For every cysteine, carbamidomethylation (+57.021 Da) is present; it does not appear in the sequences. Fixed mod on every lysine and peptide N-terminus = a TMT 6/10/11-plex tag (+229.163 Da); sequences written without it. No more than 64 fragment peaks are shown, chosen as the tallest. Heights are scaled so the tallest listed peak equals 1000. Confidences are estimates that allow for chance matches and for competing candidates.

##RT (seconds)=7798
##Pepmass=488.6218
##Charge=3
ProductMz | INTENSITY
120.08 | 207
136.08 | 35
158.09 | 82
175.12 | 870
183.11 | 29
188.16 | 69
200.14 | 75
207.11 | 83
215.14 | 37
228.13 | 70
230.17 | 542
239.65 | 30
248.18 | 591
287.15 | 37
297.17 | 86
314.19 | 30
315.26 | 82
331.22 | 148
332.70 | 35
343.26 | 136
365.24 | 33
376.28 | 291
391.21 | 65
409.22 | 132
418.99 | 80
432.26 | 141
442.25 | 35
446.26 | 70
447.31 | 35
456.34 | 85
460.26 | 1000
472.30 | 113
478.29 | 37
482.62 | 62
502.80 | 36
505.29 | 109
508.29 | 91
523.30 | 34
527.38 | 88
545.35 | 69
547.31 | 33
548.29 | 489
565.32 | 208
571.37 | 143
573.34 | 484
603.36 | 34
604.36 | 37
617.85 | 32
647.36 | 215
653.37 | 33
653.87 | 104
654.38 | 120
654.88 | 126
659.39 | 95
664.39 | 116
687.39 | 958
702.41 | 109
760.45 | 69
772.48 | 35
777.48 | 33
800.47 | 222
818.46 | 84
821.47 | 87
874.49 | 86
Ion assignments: b2 (460.26); b4 (687.39); y1 (175.12); cleaved tag (230.17); y4-NH3 (548.29); b3 (573.34); b5 (800.47); y5-NH3 (647.36); y4 (565.32); imm F (120.08); b1 (331.22); a2 (432.26); y5 (664.39); a4 (659.39); y7-NH3 (874.49); y1-NH3 (158.09); int. IN-CO (200.14); y7++ (446.26); int. IN (228.13); a3 (545.35); y6-NH3 (760.45); int. SFR (391.21); p-H2O+++ (482.62); y3 (478.29); y8++ (502.80); a5 (772.48); y5++ (332.70); b2-H2O (442.25); y4-H2O (547.31); y6 (777.48); y2-NH3 (314.19); y3++ (239.65)
Candidates:
1) TEINLVSFRR | 0.99
Mods: only the fixed ones
Elemental formula: C62[13C]4H111N18[15N]O18
Monoisotopic mass: 1462.8459 Da
Cleavages seen: 8 of 9
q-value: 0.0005
Protein's organism: Homo sapiens

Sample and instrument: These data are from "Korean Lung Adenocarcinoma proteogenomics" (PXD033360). organism=Homo sapiens. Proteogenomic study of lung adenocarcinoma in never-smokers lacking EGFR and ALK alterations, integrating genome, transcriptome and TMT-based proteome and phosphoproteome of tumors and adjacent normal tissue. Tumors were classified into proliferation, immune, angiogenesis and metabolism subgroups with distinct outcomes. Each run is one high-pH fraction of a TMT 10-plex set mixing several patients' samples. The sample: material: lung tissue; clinical group: never-smoker lung adenocarcinoma without EGFR or ALK alteration; extract: tryptic peptides, high-pH reversed-phase fraction, global proteome; fraction: 7. The protease here was trypsin. Instrument used: Q Exactive. Fragmentation used: HCD.